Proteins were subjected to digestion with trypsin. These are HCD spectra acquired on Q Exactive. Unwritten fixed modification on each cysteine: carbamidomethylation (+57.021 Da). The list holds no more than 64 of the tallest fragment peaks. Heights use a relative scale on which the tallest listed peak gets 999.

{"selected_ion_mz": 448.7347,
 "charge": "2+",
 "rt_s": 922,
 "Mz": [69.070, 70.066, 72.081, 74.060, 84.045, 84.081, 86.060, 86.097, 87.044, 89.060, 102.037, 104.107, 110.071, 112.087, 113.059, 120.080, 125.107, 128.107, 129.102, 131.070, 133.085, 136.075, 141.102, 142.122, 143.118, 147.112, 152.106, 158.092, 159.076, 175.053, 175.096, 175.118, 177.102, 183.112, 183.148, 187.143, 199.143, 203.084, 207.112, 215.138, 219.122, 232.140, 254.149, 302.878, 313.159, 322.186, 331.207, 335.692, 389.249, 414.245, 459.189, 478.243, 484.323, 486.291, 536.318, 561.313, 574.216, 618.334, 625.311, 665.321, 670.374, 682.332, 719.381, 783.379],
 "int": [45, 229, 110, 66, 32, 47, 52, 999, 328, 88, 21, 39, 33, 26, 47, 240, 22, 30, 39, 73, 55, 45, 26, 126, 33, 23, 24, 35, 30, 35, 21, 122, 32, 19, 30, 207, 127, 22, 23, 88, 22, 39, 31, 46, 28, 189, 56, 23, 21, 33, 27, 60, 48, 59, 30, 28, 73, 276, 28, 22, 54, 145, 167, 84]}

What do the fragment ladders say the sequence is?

For precursor m/z 448.7347 and charge 2+: neutral mass 895.455 Da.

y ladder, starting at 19.018 for water plus a proton, read from the C-terminus:
y1 175.118: +156.100 = R
y2 232.140: +57.022 = G
y3 331.207: +99.067 = V
y4 478.243: +147.036 = M(+15.99)
y5 625.311: +147.068 = F
y6 682.332: +57.021 = G
y7 783.379: +101.047 = T
What remains between the final y ion and the whole peptide (MH+)? 113.08 = L/I

The matched sequence, ITGFM[Oxidation]VGR, has a theoretical mass of 895.459 Da. The masses do not tell L from I, so that choice is not read from the ladders.

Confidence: 0.99
Peak annotations:
ion	m/z
y1	175.118
y2	232.140
y3	331.207
y4	478.243
y5	625.311
y5²⁺	313.159
y6	682.332
y7	783.379
b2	215.138
y1-NH3	158.092
y4-CH4SO	414.245
y5-CH4SO	561.313
y6-CH4SO	618.334
y7-CH4SO	719.381
b3-H2O	254.149
a2	187.143
internal TG	159.076
immonium V	72.081
immonium T	74.060
immonium L/I	86.097
immonium R-NH3	112.087
immonium F	120.080